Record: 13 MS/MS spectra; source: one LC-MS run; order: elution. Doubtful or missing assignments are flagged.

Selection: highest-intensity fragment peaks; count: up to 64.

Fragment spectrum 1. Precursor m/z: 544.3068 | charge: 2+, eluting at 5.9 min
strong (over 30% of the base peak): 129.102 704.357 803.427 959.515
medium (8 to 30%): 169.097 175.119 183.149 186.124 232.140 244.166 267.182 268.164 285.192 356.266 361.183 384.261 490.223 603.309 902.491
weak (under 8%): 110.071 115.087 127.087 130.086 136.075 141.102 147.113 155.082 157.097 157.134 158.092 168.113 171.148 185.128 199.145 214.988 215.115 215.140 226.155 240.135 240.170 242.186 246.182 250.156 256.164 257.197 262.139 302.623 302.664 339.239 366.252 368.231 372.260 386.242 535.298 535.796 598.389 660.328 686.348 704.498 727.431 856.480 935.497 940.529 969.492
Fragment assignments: y1+ +R (175.119), y2+ +G (232.140), y3+ +E (361.183), y4+ +E (490.223), y5+ +L (603.309), y6+ +T (704.357), y7+ +V (803.427), y8+ +V (902.491), y9+ +G (959.515), b2+ +KG (186.124), b3+ +V (285.192), b4+ +V (384.261), b6+ +TL (598.389), b7+ +E (727.431), b8+ +E (856.480), y1-NH3+ (158.092), y2-NH3+ (215.115), y6-H2O+ (686.348), b2-H2O+ (168.113), b2-NH3+ (169.097), b3-H2O+ (267.182), b3-NH3+ (268.164), b4-H2O+ (366.252), a3+ (257.197), a4+ (356.266), precursor-H2O++ (535.298), precursor-NH3++ (535.796), int. GV-CO (129.102), int. GV (157.097), int. VV-CO (171.148), int. VV (199.145), int. TL (215.140), int. GVV (256.164)
Sequences that fit: {"KGVVTLEEGR": 0.90}
Modifications: none | Monoisotopic mass: 1086.6033 Da | Error: -3.9 ppm | Share of listed intensity explained: 79% | Protein: RuBisCO large subunit-binding protein subunit beta, chloroplastic (LOC100837414, I1H1D0) | Precursor neutral mass: 1086.599 Da

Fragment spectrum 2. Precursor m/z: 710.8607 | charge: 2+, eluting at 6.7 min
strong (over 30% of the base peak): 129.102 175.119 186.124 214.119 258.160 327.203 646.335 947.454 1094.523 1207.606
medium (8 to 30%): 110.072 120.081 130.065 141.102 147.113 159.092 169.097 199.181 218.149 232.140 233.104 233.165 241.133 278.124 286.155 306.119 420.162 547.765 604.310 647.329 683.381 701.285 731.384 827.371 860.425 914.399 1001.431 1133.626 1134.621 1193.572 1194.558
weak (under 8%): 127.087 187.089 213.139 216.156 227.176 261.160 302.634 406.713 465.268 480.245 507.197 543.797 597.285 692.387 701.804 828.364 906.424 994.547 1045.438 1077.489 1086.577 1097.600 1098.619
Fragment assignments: y1+ +R (175.119), y6+ (731.384), y7+ +E (860.425), y8+ +S (947.454), y9+ +F (1094.523), y9++ (547.765), y10+ +I (1207.606), y10++ (604.310), b2+ +NV (214.119), b3+ +I (327.203), y9-NH3+ (1077.489), a2+ (186.124), int. IF-CO (233.165), int. IF (261.160), F immonium (120.081)
Sequences that fit: {"NVIFSENENAKR": 0.99}
Modifications: none | Monoisotopic mass: 1419.7106 Da | Error: -2.7 ppm | Share of listed intensity explained: 45% | Protein: 4-alpha-glucanotransferase (LOC100845971, I1GRF8) | Precursor neutral mass: 1419.707 Da

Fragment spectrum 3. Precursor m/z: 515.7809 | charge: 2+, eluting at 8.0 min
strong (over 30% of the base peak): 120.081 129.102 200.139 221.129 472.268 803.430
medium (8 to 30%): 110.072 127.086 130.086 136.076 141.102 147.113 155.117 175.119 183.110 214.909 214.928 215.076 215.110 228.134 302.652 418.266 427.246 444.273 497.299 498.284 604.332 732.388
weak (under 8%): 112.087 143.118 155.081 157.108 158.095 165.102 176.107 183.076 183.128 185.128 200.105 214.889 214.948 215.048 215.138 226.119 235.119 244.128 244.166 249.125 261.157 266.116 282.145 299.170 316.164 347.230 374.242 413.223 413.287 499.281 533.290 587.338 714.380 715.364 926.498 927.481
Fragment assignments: y1+ +K (147.113), y3+ +SL (347.230), y4+ +A (418.266), y5+ +D (533.290), y6+ +A (604.332), y7+ +Q (732.388), y8+ +A (803.430), b2+ +NI (228.134), b3+ +A (299.170), y1-H2O+ (129.102), y1-NH3+ (130.086), y7-H2O+ (714.380), y7-NH3+ (715.364), b3-NH3+ (282.145), a2+ (200.139)
Sequences that fit: {"NIAQADASLK": 0.99}
Modifications: none | Monoisotopic mass: 1029.5455 Da | Error: +1.7 ppm | Share of listed intensity explained: 38% | Precursor neutral mass: 1029.547 Da

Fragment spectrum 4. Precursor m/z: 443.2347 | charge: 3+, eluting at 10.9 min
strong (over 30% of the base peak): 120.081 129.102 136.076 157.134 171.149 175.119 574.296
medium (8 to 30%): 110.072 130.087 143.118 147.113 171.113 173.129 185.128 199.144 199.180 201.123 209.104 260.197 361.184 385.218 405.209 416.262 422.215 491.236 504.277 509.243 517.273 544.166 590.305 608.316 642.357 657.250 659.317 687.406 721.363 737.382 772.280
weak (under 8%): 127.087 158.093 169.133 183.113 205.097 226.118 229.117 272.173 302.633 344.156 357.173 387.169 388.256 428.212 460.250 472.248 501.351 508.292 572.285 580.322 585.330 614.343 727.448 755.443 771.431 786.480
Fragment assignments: y1+ +K (147.113), y2+ +L (260.197), y4+ +AG (388.256), y7+ +YGE (737.382), y10++ +YDK (572.285), b2+ +AI (185.128), y1-H2O+ (129.102), y1-NH3+ (130.087), a2+ (157.134), Y immonium (136.076)
Sequences that fit: {"AIYDKYGEAGLK": 0.90}
Modifications: none | Monoisotopic mass: 1326.6820 Da | Error: +0.2 ppm | Share of listed intensity explained: 23% | Protein: J domain-containing protein (LOC100821453, A0A0Q3HEU6) | Precursor neutral mass: 1326.682 Da

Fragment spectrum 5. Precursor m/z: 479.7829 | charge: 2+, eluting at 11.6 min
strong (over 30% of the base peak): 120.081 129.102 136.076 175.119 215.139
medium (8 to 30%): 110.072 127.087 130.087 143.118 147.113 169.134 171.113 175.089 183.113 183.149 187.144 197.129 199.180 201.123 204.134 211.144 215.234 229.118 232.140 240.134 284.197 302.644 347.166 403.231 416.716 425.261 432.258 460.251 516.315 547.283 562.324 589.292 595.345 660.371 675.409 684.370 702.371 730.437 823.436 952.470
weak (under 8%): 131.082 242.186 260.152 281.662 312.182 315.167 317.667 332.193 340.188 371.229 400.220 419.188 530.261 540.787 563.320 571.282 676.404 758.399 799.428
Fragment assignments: y1+ +K (147.113), y2+ +G (204.134), y3+ +Q (332.193), y4+ +A (403.231), y5+ +L (516.315), b2+ +LD (229.118), y1-H2O+ (129.102), y1-NH3+ (130.087), y3-NH3+ (315.167), a2+ (201.123)
Sequences that fit: {"LDTLLAQGK": 0.90}
Modifications: none | Monoisotopic mass: 957.5495 Da | Error: +1.8 ppm | Share of listed intensity explained: 21% | Protein: UTP--glucose-1-phosphate uridylyltransferase (LOC100830469, I1ISL8) | Precursor neutral mass: 957.551 Da
Apparently also in the isolation window: ELLKEYIDREK (3+, m/z 479.27): y3+ (432.258), y4+ (547.283), y5+ (660.371), y6+ (823.436), y7+ (952.470)

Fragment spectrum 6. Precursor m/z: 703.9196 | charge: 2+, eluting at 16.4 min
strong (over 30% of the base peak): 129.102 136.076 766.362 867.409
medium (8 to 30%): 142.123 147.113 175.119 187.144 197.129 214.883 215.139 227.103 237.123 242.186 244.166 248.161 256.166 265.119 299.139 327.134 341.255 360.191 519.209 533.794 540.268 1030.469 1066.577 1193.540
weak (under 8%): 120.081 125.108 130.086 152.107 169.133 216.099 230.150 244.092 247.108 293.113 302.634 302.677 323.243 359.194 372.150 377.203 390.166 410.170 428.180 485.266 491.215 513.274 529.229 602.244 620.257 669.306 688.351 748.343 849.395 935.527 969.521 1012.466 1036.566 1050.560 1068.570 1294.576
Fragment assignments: y1+ +R (175.119), y5+ (688.351), y8+ +PAL (969.521), y8++ (485.266), y9+ +P (1066.577), y9++ (533.794), b2+ +LK (242.186), b3+ +V (341.255), b3-H2O+ (323.243), F immonium (120.081)
Sequences that fit: {"LKVPPALHQFTR": 0.90}
Modifications: none | Monoisotopic mass: 1405.8194 Da | Error: +3.7 ppm | Share of listed intensity explained: 14% | Protein: 60S ribosomal protein L7a (LOC100845456, I1J2V0) | Precursor neutral mass: 1405.825 Da
Apparently also in the isolation window: LTYYTPEYETK (2+, m/z 704.34): y1+ (147.113), b2+ (215.139), y2+ (248.161), y3+ (377.203), y4+ (540.268), y5+ (669.306), y6+ (766.362), y7+ (867.409), y8+ (1030.469), y9+ (1193.540), y10+ (1294.576)

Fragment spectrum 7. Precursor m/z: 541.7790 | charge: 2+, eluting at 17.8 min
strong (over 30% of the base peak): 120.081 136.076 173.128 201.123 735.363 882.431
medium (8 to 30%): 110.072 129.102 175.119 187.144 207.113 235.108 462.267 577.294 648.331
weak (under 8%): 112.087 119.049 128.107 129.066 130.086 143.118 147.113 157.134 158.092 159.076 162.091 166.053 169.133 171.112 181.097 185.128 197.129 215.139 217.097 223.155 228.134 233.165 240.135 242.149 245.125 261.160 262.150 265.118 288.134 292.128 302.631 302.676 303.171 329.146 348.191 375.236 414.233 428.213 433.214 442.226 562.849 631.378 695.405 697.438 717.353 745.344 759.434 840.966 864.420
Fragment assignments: y1+ +R (175.119), y2+ +S (262.150), y3+ +I (375.236), y4+ +S (462.267), y5+ +D (577.294), y6+ +A (648.331), y7+ +S (735.363), y8+ +F (882.431), b2+ +SL (201.123), b3+ +F (348.191), y1-NH3+ (158.092), y2-NH3+ (245.125), y7-H2O+ (717.353), y8-H2O+ (864.420), a2+ (173.128), int. SA (159.076), int. FS-CO (207.113), int. FS-H2O (217.097), int. LF-CO (233.165), int. FS (235.108), int. LF (261.160), R-NH3 immonium (112.087), F immonium (120.081)
Sequences that fit: {"SLFSADSISR": 0.99}
Modifications: none | Monoisotopic mass: 1081.5404 Da | Error: +2.8 ppm | Share of listed intensity explained: 74% | Protein: Alanine aminotransferase 2 (LOC100825019, I1I3L2) | Precursor neutral mass: 1081.543 Da

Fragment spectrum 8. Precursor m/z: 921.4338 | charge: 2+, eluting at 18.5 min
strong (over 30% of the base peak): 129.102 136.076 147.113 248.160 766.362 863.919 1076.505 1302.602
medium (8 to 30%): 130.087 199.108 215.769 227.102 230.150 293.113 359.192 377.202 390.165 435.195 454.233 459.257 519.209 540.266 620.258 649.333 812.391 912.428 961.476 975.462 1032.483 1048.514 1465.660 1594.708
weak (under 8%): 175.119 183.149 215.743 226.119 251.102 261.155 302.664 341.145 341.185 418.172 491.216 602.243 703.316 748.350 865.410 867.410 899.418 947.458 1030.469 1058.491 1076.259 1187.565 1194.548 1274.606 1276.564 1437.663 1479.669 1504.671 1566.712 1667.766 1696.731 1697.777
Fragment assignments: y1+ +K (147.113), y2+ +T (248.160), y3+ +E (377.202), y4+ +Y (540.266), y6+ +PE (766.362), y7+ +T (867.410), y8+ +Y (1030.469), y13++ (863.919), b3+ +DYR (435.195), b5+ +LT (649.333), b6+ +Y (812.391), b7+ +Y (975.462), b8+ +T (1076.505), b10+ +PE (1302.602), b11+ +Y (1465.660), b12+ +E (1594.708), y1-H2O+ (129.102), y1-NH3+ (130.087), y2-H2O+ (230.150), y3-H2O+ (359.192), y6-H2O+ (748.350), y10-H2O+ (1276.564), b3-NH3+ (418.172), b8-H2O+ (1058.491), a2+ (251.102), a7+ (947.458), a8+ (1048.514), a10+ (1274.606), a11+ (1437.663), a12+ (1566.712), precursor-H2O++ (912.428), int. TP (199.108), int. PE (227.102), int. EY (293.113), int. PEY (390.165), int. YTPE (491.216), int. PEYE (519.209), int. PEYET (620.258), Y immonium (136.076)
Sequences that fit: {"DYRLTYYTPEYETK": 0.99}
Modifications: none | Monoisotopic mass: 1840.8519 Da | Error: +0.6 ppm | Share of listed intensity explained: 81% | Precursor neutral mass: 1840.853 Da

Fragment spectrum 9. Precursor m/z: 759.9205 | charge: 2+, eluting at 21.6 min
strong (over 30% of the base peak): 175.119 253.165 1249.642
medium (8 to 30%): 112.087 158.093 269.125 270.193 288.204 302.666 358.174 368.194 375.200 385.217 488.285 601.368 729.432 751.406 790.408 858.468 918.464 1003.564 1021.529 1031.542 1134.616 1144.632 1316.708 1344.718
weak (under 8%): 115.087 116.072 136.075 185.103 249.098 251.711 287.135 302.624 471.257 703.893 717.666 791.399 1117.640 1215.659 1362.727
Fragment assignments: y1+ +R (175.119), y3+ +AE (375.200), y4+ +I (488.285), y5+ +I (601.368), y6+ +Q (729.432), y7+ +E (858.468), y8+ +Y (1021.529), y9+ +L (1134.616), y10+ +D (1249.642), b2+ +IR (270.193), b3+ +D (385.217), b6+ +LYE (790.408), b7+ +Q (918.464), b8+ +I (1031.542), b9+ +I (1144.632), b10+ +A (1215.659), b11+ +E (1344.718), y1-NH3+ (158.093), y2-NH3+ (287.135), y3-NH3+ (358.174), y4-NH3+ (471.257), b2-NH3+ (253.165), b3-NH3+ (368.194), precursor-NH3++ (751.406), R-NH3 immonium (112.087), Y immonium (136.075)
Sequences that fit: {"IRDLYEQIIAER": 0.99}
Modifications: none | Monoisotopic mass: 1517.8202 Da | Error: +4.1 ppm | Share of listed intensity explained: 80% | Protein: Phosphoribulokinase (LOC100837995, I1ICV8) | Precursor neutral mass: 1517.826 Da

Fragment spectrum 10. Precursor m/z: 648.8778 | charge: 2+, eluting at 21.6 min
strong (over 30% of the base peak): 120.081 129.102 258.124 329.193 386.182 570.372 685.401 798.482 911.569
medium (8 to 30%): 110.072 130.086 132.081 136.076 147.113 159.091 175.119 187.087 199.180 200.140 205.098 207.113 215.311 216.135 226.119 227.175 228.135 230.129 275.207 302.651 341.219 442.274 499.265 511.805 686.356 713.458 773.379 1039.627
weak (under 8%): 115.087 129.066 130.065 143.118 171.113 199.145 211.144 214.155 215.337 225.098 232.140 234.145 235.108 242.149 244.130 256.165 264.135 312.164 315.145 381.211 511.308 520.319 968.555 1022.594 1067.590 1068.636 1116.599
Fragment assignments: y1+ +R (175.119), y2+ +G (232.140), y3+ +P (329.193), y4+ +I (442.274), y5+ +K (570.372), y6+ +D (685.401), y7+ +L (798.482), y8+ +I (911.569), y9+ +Q (1039.627), y9++ (520.319), b2+ +AW (258.124), b3+ +Q (386.182), b4+ +I (499.265), b8+ (968.555), y3-NH3+ (312.164), y9-NH3+ (1022.594), y9-H2O++ (511.308), y9-NH3++ (511.805), a2+ (230.129), int. IL-CO (199.180), int. IP (211.144), int. QI-CO (214.155), int. DK-CO (216.135), int. IL (227.175), int. QI (242.149), int. DK (244.130), int. WQ (315.145), W immonium (159.091)
Sequences that fit: {"AWQILDKIPGR": 0.99}
Modifications: none | Monoisotopic mass: 1295.7350 Da | Error: +4.7 ppm | Share of listed intensity explained: 50% | Protein: Alanine aminotransferase 2 (LOC100842828, A0A0Q3RQ59) | Precursor neutral mass: 1295.741 Da

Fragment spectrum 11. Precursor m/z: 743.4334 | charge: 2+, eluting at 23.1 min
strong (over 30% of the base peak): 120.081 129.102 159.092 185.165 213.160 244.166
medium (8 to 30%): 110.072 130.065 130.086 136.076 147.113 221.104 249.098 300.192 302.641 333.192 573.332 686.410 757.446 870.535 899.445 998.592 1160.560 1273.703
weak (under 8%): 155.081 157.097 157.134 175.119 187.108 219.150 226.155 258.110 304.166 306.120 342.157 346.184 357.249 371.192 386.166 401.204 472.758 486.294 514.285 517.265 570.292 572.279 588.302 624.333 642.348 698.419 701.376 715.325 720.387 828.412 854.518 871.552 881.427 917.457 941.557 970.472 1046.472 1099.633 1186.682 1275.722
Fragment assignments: y1+ +K (147.113), y2+ +P (244.166), y3+ +I (357.249), y4+ +E (486.294), y5+ +S (573.332), y6+ +L (686.410), y7+ +A (757.446), y8+ +L (870.535), y9+ +A (941.557), y10+ +G (998.592), y11+ +T (1099.633), y12+ +S (1186.682), y13+ +S (1273.703), b2+ +IV (213.160), b3+ +S (300.192), y1-H2O+ (129.102), y1-NH3+ (130.086), y2-H2O+ (226.155), a2+ (185.165), int. VS (187.108), int. ALSE (401.204)
Sequences that fit: {"IVSSTGALALSEIPK": 0.99}
Modifications: none | Monoisotopic mass: 1484.8450 Da | Error: +4.9 ppm | Share of listed intensity explained: 56% | Protein: Dihydrolipoyl dehydrogenase (LOC100830109, I1HLI3) | Precursor neutral mass: 1484.852 Da

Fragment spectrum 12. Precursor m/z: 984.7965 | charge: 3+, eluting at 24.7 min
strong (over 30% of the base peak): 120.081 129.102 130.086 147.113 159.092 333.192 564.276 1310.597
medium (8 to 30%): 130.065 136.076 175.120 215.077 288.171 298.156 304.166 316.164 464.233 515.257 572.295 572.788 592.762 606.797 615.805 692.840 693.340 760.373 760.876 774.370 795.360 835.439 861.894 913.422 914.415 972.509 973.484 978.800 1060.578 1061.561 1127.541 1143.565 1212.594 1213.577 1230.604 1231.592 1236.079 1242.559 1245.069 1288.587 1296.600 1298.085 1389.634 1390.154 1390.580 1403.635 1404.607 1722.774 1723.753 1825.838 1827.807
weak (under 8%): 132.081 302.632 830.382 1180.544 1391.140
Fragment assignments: y1+ +K (147.113), y2+ +W (333.192), y3+ +M (464.233), y6+ +YWT (914.415), y8+ +GR (1127.541), y8++ (564.276), y9+ +D (1242.559), y13+ (1722.774), y13++ (861.894), b3+ +VGF (304.166), b7+ (835.439), b8+ +H (972.509), b9++ +G (515.257), b10+ +N (1143.565), b10++ (572.295), b11+ +S (1230.604), b11++ (615.805), b13++ +PG (692.840), b14++ +Y (774.370), b16+ +YD (1825.838), b16++ (913.422), b21++ (1245.069), b22++ +M (1310.597), b23++ +W (1403.635), y1-NH3+ (130.086), y2-NH3+ (316.164), y22-H2O++ (1389.634), y22-NH3++ (1390.154), b11-H2O+ (1212.594), b11-NH3+ (1213.577), b11-H2O++ (606.797), b21-H2O++ (1236.079), a2+ (129.102), precursor-H2O+++ (978.800), F immonium (120.081), Y immonium (136.076), W immonium (159.092), b13++ iso1 (693.340)
Sequences that fit: {"VGFVFREHGNSPGYYDGRYWTMWK": 0.99}
Modifications: none | Monoisotopic mass: 2951.3602 Da | Error: +2.5 ppm | Share of listed intensity explained: 73% | Protein: Ribulose bisphosphate carboxylase small subunit, chloroplastic (LOC100845819, I1I3X4) | Precursor neutral mass: 2951.368 Da

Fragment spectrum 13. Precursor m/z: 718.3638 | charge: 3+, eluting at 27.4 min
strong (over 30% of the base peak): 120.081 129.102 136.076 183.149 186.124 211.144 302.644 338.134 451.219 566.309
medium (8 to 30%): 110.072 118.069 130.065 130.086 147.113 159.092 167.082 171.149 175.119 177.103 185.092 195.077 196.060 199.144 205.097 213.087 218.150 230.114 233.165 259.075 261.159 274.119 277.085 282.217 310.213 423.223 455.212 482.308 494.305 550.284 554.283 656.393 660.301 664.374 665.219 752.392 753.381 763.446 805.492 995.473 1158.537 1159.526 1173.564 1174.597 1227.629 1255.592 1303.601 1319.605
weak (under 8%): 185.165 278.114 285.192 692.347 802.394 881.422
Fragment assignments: y1+ +K (147.113), y2+ +A (218.150), y4+ +YL (494.305), y11+ (1319.605), y11++ (660.301), y14++ +VGK (802.394), b3+ +[-17.0265]-QEP (338.134), b4+ +L (451.219), b5+ +V (550.284), y1-H2O+ (129.102), y1-NH3+ (130.086), b18-NH3++ (995.473), a2+ (213.087), a4+ (423.223), int. VGK (285.192), int. PLV (310.213), F immonium (120.081), Y immonium (136.076)
Sequences that fit: {"[-17.0265]-QEPLVVGKPSTFM[+15.9949]MDYLAK": 0.50, "[-17.0265]-QEPLVVGKPSTFMM[+15.9949]DYLAK": 0.40}
Protein: phosphoglycolate phosphatase (LOC100836828, I1IZ52) | Precursor neutral mass: 2152.070 Da

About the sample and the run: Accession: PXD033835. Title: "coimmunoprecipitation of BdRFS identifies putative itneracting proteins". The sample derives from Brachypodium distachyon. Conditions of this sample: material: leaf; health: healthy; extract: co-immunoprecipitation eluate, in-gel trypsin digest. Protease used: trypsin. The measurements used Q Exactive HF as the mass spectrometer and HCD for fragmentation.